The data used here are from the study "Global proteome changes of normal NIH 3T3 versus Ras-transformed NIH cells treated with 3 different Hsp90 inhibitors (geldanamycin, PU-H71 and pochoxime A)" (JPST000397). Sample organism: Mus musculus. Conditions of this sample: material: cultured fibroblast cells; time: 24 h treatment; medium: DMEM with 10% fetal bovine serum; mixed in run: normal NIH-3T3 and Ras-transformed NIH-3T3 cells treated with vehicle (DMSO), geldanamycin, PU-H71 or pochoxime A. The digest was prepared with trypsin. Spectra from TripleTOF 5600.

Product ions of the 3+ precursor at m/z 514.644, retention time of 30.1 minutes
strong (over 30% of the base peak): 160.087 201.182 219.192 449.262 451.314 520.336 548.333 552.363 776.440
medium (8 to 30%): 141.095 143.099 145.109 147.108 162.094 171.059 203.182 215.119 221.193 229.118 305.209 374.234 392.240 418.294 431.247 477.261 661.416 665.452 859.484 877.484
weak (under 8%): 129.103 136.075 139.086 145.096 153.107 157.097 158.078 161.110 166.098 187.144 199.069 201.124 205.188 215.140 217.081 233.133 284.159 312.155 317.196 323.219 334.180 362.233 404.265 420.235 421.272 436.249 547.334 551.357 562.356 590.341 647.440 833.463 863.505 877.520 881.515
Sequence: (+304.21)-SGVLDTLTK(+304.21)
Chance of being right: 99%
Lower-ranked matches: none found
Formula: C54[13C]14H120N16[15N]2O21; Calculated mass: 1540.9286 Da; Bond coverage: 8 of 8; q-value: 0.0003; Protein's organism: Mus musculus
Explained peaks: int(GV-CO) at 129.103; int(GV) at 157.097; int(DT-H2O) at 199.069; int(DT) at 217.081; int(LD) at 229.118; tag ion at 305.209; b1 at 392.240; a2 at 421.272; b2-H2O at 431.247; b2 at 449.262; y1 at 451.314; a3 at 520.336; y7^2 at 547.334; b3 at 548.333; y2 at 552.363; y3-H2O at 647.440; b4 at 661.416; y3 at 665.452; b5 at 776.440; b6-H2O at 859.484; y5-H2O at 863.505; b6 at 877.484; y5 at 881.515